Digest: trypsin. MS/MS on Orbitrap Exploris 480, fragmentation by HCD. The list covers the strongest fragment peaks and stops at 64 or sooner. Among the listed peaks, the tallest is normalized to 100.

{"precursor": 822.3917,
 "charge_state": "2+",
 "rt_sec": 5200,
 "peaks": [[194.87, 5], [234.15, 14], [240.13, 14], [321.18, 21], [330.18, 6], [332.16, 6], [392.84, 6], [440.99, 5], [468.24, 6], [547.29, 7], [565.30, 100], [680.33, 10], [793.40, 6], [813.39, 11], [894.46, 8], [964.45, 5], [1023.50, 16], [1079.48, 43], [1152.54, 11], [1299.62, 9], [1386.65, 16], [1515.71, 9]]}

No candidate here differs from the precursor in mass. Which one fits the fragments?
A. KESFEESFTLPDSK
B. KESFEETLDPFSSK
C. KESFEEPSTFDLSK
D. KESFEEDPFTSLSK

B. The counts of b and y ions that match are 7 for A, 14 for B, 7 for C and 7 for D.

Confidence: very high, 99%
Explained peaks: 565.30 y_5; 1079.48 b_9; 321.18 y_3; 1386.65 y_12; 1023.50 y_9; 234.15 y_2; 240.13 b_2-H2O; 1152.54 y_10; 813.39 precursor-H2O^2+; 680.33 y_6; 1515.71 y_13; 1299.62 y_11; 894.46 y_8; 547.29 y_5-H2O; 468.24 y_4; 793.40 y_7; 332.16 int(PFS); 964.45 b_8